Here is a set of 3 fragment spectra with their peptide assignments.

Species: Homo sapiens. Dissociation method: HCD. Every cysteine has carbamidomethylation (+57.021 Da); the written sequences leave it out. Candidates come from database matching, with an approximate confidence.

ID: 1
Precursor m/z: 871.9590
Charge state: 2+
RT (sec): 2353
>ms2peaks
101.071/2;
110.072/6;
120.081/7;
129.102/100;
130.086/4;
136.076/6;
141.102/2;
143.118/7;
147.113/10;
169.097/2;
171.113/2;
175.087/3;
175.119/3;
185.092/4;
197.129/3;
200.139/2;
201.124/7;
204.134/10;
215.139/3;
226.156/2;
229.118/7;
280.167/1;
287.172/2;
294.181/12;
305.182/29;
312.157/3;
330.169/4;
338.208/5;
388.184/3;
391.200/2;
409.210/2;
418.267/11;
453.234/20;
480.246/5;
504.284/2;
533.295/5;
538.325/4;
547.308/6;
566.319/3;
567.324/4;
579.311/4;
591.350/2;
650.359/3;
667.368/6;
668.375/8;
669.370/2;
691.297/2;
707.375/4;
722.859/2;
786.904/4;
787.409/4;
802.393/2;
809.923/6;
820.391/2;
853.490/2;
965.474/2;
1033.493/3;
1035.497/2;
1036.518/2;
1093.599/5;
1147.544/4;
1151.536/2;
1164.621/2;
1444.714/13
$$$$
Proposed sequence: GIKPSINYYQVADFK
Probability: 0.99
Precursor mass error: -0.3 ppm
Bonds covered: 10 of 14
Interpreted peaks: 101.071 is immonium Q | 120.081 is immonium F | 129.102 is y1-18 | 130.086 is y1-17 | 136.076 is immonium Y | 143.118 is a2 | 147.113 is y1 | 171.113 is b2 | 294.181 is y2 | 391.200 is y3-18 | 409.210 is y3 | 480.246 is y4 | 579.311 is y5 | 707.375 is y6 | 722.859 is y12(2+) | 786.904 is y13(2+) | 787.409 is y13(2+) iso1 | 1033.493 is y8 | 1147.544 is y9 | 1164.621 is b10 | 1444.714 is y12

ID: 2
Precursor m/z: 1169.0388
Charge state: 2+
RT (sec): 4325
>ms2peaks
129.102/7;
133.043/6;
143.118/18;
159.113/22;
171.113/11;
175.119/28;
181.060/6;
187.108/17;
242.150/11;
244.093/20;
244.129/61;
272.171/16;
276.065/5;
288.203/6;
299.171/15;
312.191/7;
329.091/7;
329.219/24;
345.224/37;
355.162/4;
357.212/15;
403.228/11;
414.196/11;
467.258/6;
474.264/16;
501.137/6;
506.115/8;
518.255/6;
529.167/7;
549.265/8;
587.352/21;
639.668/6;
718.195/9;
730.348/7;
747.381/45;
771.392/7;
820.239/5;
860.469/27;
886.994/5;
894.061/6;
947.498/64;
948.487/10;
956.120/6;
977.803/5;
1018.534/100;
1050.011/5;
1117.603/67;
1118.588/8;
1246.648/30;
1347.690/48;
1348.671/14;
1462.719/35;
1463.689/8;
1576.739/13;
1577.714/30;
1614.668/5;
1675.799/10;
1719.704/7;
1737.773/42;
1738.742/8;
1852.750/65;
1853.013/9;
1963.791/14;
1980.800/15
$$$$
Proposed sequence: SVGLQDCDDTEVASLCLEGIR
Probability: 0.99
Precursor mass error: +0.3 ppm
Bonds covered: 17 of 20
Interpreted peaks: 133.043 is immonium C(cam) | 143.118 is GL-28 internal | 159.113 is a2 | 171.113 is GL internal | 175.119 is y1 | 187.108 is b2 | 242.150 is LQ internal | 244.093 is QD internal | 244.129 is b3 | 276.065 is DC internal | 288.203 is y2 | 299.171 is GLQ internal | 329.219 is a4 | 345.224 is y3 | 357.212 is b4 | 414.196 is GLQD internal | 467.258 is b5-18 | 474.264 is y4 | 506.115 is DCDD internal | 587.352 is y5 | 730.348 is y6-17 | 747.381 is y6 | 860.469 is y7 | 947.498 is y8 | 1018.534 is y9 | 1117.603 is y10 | 1246.648 is y11 | 1347.690 is y12 | 1462.719 is y13 | 1737.773 is y15

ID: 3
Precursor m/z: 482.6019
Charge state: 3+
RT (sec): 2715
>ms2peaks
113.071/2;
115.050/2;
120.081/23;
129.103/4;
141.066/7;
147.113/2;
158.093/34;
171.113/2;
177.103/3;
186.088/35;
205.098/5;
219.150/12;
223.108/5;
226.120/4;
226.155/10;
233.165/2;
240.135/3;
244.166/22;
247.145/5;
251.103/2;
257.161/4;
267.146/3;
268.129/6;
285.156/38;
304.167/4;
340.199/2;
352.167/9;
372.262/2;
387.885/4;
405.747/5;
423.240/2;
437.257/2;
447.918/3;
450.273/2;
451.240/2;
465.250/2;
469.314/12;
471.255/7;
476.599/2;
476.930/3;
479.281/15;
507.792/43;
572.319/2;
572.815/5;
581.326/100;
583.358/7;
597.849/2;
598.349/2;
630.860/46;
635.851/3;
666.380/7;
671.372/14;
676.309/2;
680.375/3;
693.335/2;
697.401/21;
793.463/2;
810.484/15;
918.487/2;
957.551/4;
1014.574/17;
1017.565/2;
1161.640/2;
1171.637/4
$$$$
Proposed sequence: NAVFGFINNPKPK
Probability: 0.99
Precursor mass error: +0.8 ppm
Bonds covered: 12 of 12
Interpreted peaks: 120.081 is immonium F | 129.103 is y1-18 | 147.113 is y1 | 158.093 is a2 | 171.113 is AV internal | 177.103 is FG-28 internal | 186.088 is b2 | 205.098 is FG internal | 219.150 is VF-28 internal | 226.155 is y2-18 | 244.166 is y2 | 247.145 is VF internal | 257.161 is a3 | 267.146 is b3-18 | 268.129 is b3-17 | 285.156 is b3 | 304.167 is VFG internal | 340.199 is NPK internal | 352.167 is FGF internal | 372.262 is y3 | 387.885 is y10(3+) | 405.747 is y7(2+) | 465.250 is FGFI internal | 469.314 is y4 | 476.599 is precursor-18(3+) | 476.930 is precursor-17(3+) | 479.281 is y8(2+) | 507.792 is y9(2+) | 572.815 is y10-17(2+) | 581.326 is y10(2+) | 583.358 is y5 | 630.860 is y11(2+) | 666.380 is y12(2+) | 680.375 is y6-17 | 697.401 is y6 | 793.463 is y7-17 | 810.484 is y7 | 957.551 is y8 | 1014.574 is y9 | 1161.640 is y10